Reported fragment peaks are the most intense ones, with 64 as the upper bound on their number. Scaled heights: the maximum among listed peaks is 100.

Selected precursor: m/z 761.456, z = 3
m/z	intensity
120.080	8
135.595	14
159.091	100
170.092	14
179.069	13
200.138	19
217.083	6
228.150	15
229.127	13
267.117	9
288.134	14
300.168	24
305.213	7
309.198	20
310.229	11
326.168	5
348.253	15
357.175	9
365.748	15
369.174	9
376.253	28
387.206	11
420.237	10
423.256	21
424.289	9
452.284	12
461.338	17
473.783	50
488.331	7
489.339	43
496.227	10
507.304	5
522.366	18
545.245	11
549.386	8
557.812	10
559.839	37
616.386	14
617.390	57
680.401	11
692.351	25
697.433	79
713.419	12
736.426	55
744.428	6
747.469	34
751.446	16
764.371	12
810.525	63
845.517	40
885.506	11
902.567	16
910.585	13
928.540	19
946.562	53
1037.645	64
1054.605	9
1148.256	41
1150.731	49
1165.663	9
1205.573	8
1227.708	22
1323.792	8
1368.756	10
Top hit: [TMTpro]-AIQIDTWLQVIPQLIAR
Match confidence: very high
Modified residues: a TMTpro tag on the N-terminus
Molecular formula: C100[13C]7H177N25[15N]2O27
Explained intensity: 50%
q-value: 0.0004
Neutral mass: 2281.346 Da
Stretches of unproven order: I4-D5, Q9-V10, P12-R17
Peak identities:
120.080	8	unassigned
135.595	14	unassigned
159.091	100	W immonium
170.092	14	unassigned
179.069	13	unassigned
200.138	19	unassigned
217.083	6	internal DT
228.150	15	y(4)-NH3++
229.127	13	y(2)-NH3+
267.117	9	unassigned
288.134	14	internal TW
300.168	24	unassigned
305.213	7	unassigned
309.198	20	unassigned
310.229	11	unassigned
326.168	5	unassigned
348.253	15	a(1)+
357.175	9	unassigned
365.748	15	unassigned
369.174	9	unassigned
376.253	28	b(1)+
387.206	11	unassigned
420.237	10	unassigned
423.256	21	unassigned
424.289	9	unassigned
452.284	12	unassigned
461.338	17	a(2)+
473.783	50	unassigned
488.331	7	unassigned
489.339	43	b(2)+
496.227	10	unassigned
507.304	5	unassigned
522.366	18	unassigned
545.245	11	unassigned
549.386	8	unassigned
557.812	10	unassigned
559.839	37	unassigned
616.386	14	unassigned
617.390	57	b(3)+
680.401	11	y(6)-NH3+
692.351	25	unassigned
697.433	79	y(6)+
713.419	12	unassigned
736.426	55	unassigned
744.428	6	unassigned
747.469	34	unassigned
751.446	16	unassigned
764.371	12	unassigned
810.525	63	y(7)+
845.517	40	b(5)+
885.506	11	unassigned
902.567	16	unassigned
910.585	13	unassigned
928.540	19	b(6)-H2O+
946.562	53	b(6)+
1037.645	64	y(9)+
1054.605	9	unassigned
1148.256	41	unassigned
1150.731	49	y(10)+
1165.663	9	unassigned
1205.573	8	unassigned
1227.708	22	b(8)-H2O+
1323.792	8	unassigned
1368.756	10	unassigned

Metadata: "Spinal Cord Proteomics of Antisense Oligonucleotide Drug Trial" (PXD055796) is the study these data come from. Derived from Homo sapiens. Sample details: run type: fraction series; material: spinal cord tissue; extract: high-pH reversed-phase peptide fraction; fraction: 57. The enzyme used for digestion was trypsin. Instrument: Orbitrap Astral, HCD.